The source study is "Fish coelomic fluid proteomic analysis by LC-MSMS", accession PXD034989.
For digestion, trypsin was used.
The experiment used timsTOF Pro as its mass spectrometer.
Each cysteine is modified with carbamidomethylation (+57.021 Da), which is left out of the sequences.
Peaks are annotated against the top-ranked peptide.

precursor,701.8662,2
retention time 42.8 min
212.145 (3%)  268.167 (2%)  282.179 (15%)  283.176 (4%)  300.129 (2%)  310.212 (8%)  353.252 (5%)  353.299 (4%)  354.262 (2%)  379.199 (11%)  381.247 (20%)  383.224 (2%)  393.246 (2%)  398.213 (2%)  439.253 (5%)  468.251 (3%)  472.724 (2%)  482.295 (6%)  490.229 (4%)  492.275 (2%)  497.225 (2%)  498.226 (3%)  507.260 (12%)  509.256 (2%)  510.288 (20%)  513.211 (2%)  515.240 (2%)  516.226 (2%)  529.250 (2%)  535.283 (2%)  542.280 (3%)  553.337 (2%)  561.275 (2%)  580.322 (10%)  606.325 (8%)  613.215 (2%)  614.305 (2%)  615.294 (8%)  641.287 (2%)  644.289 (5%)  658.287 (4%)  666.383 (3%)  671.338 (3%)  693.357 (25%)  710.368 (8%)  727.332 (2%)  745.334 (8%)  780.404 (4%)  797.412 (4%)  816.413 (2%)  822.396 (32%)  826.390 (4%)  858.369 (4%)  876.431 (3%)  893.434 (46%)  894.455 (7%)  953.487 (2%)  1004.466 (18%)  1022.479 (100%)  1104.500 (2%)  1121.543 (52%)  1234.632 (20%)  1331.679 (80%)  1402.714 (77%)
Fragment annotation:
y3 +TMK	379.199
y4 +Q	507.260
y5 +V	606.325
y6 +S	693.357
y7 +E	822.396
y8 +A	893.434
y9 +E	1022.479
y10 +V	1121.543
y10++	561.275
y11 +L	1234.632
y12 +P	1331.679
b3 +APL	282.179
b4 +V	381.247
b5 +E	510.288
b7 +AE	710.368
y4-NH3	490.229
y9-H2O	1004.466
b5-H2O	492.275
a4	353.252
a5	482.295
precursor	1402.714
PLV internal	310.212
PLVE internal	439.253
First choice: APLVEAESVQTMK (prob. 0.99)
Modified residues: none | Elemental formula: C60H103N15O21S | Calculated monoisotopic mass: 1401.7174 Da | Precursor error: +0.3 ppm | Bonds covered: 10 of 12 | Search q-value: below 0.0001 | Order taken from the database: T11-K13